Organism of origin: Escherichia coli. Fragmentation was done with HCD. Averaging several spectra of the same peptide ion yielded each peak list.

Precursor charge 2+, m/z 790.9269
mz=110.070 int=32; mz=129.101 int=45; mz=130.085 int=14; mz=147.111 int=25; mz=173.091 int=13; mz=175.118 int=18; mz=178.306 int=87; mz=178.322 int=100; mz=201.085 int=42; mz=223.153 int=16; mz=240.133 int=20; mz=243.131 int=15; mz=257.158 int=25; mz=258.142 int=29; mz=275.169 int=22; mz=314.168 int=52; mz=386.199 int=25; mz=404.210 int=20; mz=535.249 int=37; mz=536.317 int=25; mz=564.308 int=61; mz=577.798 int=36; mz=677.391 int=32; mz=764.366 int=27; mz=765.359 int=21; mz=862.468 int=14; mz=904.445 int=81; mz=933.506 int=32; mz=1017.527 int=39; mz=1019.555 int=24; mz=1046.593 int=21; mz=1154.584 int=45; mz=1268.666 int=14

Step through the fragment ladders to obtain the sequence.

From precursor m/z 790.9269 and charge 2+, the neutral mass comes to 1579.839 Da.

The y series is read from the C-terminus and starts from water plus a proton (19.018):
y1 147.111: +128.093 = K
y2 275.169: +128.058 = Q
y3 404.210: +129.041 = E
y4 535.249: +131.039 = M
y ion 904.445: +369.196 = a stretch that the mass alone does not identify
y ion 1017.527: +113.082 = L/I
y ion 1154.584: +137.057 = H
Delta (MH+ - last y): 426.26 = a stretch that the mass alone does not identify

Starting from a proton (1.007), the b series reads from the N-terminus:
b2 201.085: +200.078 = perhaps A + E, or C + P (order unknown)
b3 314.168: +113.083 = L/I
b5 564.308: +250.140 = perhaps H + L/I (order unknown)
b6 677.391: +113.083 = L/I
b8 862.468: +185.077 = perhaps A + N, or G + Q (order unknown)
b9 933.506: +71.038 = A
b10 1046.593: +113.087 = L/I

From b 314.168, y 1154.584 and the neutral mass: 113.10 = L/I

These steps get as far as {200.078}LLHL{185.077}ALMEQK, leaving the gaps open. Read L as L or I.

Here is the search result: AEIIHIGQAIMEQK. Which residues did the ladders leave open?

The gap of 200.078 is AE, calculated 200.080.
The gap of 185.077 is GQ, calculated 185.080.
The peptide's calculated mass is 1579.839 Da.

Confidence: secure, 99%
Peaks accounted for: 904.45 y8, 564.31 b5, 314.17 b3, 129.10 y1-H2O, 1154.58 y10, 201.09 b2, 1017.53 y9, 535.25 y4, 577.80 y10 2+, 933.51 b9, 677.39 b6, 110.07 immonium H, 258.14 y2-NH3, 147.11 y1, 386.20 y3-H2O, 536.32 a5, 257.16 y2-H2O, 275.17 y2, 1046.59 b10, 404.21 y3, 243.13 internal-EI, 130.09 y1-NH3, 862.47 b8, 173.09 a2